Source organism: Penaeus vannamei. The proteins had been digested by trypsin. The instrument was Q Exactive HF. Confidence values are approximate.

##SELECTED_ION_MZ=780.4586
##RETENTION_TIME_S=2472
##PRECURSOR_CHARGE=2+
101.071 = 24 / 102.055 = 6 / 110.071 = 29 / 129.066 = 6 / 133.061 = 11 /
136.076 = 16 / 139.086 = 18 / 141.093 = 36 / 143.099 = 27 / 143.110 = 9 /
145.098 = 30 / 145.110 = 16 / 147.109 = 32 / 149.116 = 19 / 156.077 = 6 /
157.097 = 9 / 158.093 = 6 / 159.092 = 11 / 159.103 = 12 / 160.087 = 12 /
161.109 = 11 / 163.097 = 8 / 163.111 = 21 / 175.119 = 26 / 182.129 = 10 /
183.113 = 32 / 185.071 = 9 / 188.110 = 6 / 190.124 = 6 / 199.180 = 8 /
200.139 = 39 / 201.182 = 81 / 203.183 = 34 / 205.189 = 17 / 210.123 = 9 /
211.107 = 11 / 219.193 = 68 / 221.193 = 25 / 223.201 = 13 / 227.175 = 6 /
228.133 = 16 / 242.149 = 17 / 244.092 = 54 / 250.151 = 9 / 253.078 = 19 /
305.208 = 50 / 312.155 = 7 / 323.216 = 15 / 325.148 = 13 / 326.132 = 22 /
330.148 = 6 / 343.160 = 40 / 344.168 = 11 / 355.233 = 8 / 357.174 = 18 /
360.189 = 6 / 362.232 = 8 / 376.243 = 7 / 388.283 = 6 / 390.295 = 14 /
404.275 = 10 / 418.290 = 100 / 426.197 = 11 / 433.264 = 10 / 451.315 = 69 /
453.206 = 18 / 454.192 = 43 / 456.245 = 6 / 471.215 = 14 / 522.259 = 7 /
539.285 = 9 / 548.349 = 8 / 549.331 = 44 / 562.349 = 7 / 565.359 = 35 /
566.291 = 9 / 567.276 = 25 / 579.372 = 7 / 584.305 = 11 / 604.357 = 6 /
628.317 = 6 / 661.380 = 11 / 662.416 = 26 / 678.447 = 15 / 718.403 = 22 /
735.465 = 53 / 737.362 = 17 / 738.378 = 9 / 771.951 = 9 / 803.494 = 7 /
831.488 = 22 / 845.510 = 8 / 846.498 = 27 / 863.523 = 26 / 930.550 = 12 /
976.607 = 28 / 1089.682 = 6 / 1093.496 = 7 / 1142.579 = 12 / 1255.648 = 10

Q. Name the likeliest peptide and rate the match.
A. QVDQLLQGLNK(itraq8)
Assignment confidence: firm, 99%

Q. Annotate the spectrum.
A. y1 451.315, y2 565.359, y3 678.447, y4 735.465, y5 863.523, y6 976.607, y7 1089.682, b2 228.133, b3 343.160, b4 471.215, b5 584.305, y5-NH3 846.498, b2-H2O 210.123, b2-NH3 211.107, b3-H2O 325.148, b3-NH3 326.132, b4-H2O 453.206, b4-NH3 454.192, b5-H2O 566.291, b5-NH3 567.276, a1 101.071, a2 200.139, internal QLL 355.233, internal DQL 357.174, internal VDQL 456.245

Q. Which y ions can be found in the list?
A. y1, y2, y3, y4, y5, y6 and y7.

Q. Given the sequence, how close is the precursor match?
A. Expected m/z 780.4566; deviation +2.6 ppm.

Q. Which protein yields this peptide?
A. Innexin (inx, A0A423TV66), residues 140 to 150.

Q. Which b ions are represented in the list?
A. b2, b3, b4 and b5.